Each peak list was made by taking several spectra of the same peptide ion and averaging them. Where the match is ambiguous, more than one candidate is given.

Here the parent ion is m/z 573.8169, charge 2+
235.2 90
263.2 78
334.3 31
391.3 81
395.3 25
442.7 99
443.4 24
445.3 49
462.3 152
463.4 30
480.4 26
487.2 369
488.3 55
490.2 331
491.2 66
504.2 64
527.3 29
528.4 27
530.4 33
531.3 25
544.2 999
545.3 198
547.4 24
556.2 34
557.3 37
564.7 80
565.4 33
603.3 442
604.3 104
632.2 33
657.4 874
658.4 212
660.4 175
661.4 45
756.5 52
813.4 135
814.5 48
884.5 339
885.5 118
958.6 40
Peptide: YVAGVLGPTNR (prob. 99%)
Modified residues: none | Chemical formula: C51H83N15O15 | Monoisotopic mass: 1145.6193 Da | Explained intensity: 90% | Backbone bonds with an ion: 6 of 10 | Taxon: Escherichia coli | Order not shown by the fragments: Y1-V2, P8-R11
Peak identities:
235.2: a2
263.2: b2
334.3: b3
391.3: b4
442.7: y9^2
462.3: a5
487.2: y4
488.3: y4 isotope
490.2: b5
491.2: b5 isotope
527.3: y5-NH3
544.2: y5
545.3: y5 isotope
603.3: b6
604.3: b6 isotope
657.4: y6
658.4: y6 isotope
660.4: b7
661.4: b7 isotope
756.5: y7
813.4: y8
814.5: y8 isotope
884.5: y9
885.5: y9 isotope

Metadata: Organism: Escherichia coli. Acquired with CID fragmentation. The fragment scans are low resolution (about ±0.5 m/z).